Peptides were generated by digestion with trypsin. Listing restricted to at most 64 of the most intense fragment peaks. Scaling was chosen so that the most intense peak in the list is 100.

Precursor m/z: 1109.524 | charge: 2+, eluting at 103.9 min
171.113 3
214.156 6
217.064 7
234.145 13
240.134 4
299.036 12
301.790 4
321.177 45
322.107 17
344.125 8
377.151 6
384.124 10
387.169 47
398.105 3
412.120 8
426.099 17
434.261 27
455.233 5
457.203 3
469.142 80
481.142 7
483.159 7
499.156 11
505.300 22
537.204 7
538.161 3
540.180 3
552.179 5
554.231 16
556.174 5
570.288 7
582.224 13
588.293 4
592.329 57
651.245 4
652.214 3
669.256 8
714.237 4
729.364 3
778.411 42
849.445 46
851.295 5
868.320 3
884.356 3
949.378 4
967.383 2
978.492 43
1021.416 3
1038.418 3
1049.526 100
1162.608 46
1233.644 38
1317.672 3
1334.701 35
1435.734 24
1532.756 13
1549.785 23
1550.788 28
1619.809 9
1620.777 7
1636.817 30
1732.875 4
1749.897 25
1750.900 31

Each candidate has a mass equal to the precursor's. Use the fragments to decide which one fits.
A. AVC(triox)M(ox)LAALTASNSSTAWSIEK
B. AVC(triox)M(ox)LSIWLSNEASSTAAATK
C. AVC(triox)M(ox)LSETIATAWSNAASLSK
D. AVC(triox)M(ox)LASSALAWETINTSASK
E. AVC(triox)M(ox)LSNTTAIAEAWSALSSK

The answer is AVC(triox)M(ox)LSNTTAIAEAWSALSSK, option E. Matched b and y ions per candidate: 6 for A, 8 for B, 11 for C, 7 for D and 22 for E.

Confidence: strong, 90%
Interpreted peaks: 171.113 is b2, 234.145 is y2, 299.036 is internal C(triox)M(ox), 321.177 is y3, 322.107 is b3, 387.169 is internal EAW, 398.105 is internal VC(triox)M(ox), 412.120 is internal C(triox)M(ox)L, 434.261 is y4, 469.142 is b4, 499.156 is internal C(triox)M(ox)LS, 505.300 is y5, 554.231 is a5, 582.224 is b5, 592.329 is y6, 651.245 is b6-H2O, 669.256 is b6, 778.411 is y7, 849.445 is y8, 884.356 is b8, 967.383 is b9-H2O, 978.492 is y9, 1038.418 is b10-H2O, 1049.526 is y10, 1162.608 is y11, 1233.644 is y12, 1317.672 is y13-NH3, 1334.701 is y13, 1435.734 is y14, 1532.756 is y15-NH3, 1549.785 is y15, 1550.788 is y15 iso1, 1636.817 is y16, 1732.875 is y17-NH3, 1749.897 is y17, 1750.900 is y17 iso1